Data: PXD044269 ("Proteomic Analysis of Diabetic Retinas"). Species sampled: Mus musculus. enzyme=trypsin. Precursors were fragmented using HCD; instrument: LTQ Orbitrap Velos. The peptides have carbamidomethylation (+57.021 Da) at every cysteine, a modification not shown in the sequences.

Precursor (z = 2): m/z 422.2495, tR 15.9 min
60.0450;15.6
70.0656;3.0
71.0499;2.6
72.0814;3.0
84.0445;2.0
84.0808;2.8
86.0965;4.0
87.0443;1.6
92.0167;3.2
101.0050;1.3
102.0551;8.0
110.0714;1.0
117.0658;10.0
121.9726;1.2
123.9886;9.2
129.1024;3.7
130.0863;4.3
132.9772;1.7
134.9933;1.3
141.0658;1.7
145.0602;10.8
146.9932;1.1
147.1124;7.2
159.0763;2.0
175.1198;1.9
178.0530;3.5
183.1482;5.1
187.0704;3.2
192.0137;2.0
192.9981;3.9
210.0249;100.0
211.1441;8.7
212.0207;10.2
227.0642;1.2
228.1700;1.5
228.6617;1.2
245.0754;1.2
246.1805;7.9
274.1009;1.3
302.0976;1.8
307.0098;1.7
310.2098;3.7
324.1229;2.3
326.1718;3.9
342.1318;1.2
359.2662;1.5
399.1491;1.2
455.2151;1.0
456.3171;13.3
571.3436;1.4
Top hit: GSKDPLVK - 99%
Molecular formula: C37H66N10O12 | Explained intensity: 34% | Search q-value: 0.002 | Protein: SH2 domain-containing adapter protein E (She, Q8BSD5) | Taxon: Mus musculus | Observed mass: 842.484 Da | Order not fixed by the main ion series: G1-S2
Peaks accounted for:
60.0450	imm S
70.0656	imm P
72.0814	imm V
84.0808	imm K-NH3
86.0965	imm L/I
117.0658	a2
129.1024	y1-H2O
130.0863	y1-NH3
145.0602	b2
147.1124	y1
228.1700	y2-H2O
228.6617	y4 2+
246.1805	y2
310.2098	PLV internal
326.1718	DPL internal
359.2662	y3
456.3171	y4
571.3436	y5